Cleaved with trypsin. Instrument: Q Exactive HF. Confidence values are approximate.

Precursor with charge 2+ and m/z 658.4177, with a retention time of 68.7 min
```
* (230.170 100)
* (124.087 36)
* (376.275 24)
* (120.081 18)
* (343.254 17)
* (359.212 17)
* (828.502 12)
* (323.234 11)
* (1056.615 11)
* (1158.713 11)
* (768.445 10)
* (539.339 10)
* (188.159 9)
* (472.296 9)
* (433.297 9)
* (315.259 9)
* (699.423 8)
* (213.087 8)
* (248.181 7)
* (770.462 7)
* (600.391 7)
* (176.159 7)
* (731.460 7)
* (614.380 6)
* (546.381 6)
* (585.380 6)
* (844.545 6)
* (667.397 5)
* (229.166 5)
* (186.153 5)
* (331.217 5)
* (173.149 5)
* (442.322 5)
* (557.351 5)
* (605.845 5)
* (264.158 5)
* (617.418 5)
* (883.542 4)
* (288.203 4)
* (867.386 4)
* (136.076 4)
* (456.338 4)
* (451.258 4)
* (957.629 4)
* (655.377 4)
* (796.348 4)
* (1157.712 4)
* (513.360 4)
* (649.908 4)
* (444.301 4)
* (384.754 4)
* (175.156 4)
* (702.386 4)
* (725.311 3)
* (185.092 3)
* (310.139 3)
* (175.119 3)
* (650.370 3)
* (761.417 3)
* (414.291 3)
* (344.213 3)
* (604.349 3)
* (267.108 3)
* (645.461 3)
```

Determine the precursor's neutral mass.
1314.821 Da; that is (m/z − 1.00728) times 2.

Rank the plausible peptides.
[TMT6plex]-EILNALGK[TMT6plex] (near certain, 99%)

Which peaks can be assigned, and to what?
whole tag 230.170 | y1 376.275 | b1 359.212 | b2 472.296 | y2 433.297 | b4 699.423 | b5 770.462 | y4-17 600.391 | y5 731.460 | y3 546.381 | b3 585.380 | y6 844.545 | a1 331.217 | y4 617.418 | b6 883.542 | y7 957.629 | parent-17^2+ 649.908 | a2 444.301

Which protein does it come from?
Amine oxidase [flavin-containing] A (MAOA, Q5NU32), residues 458 to 465.

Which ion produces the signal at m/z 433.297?
What appears at m/z 433.297 is y2, namely the last 2 residues (GK), charge 1+.

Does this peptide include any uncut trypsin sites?
None.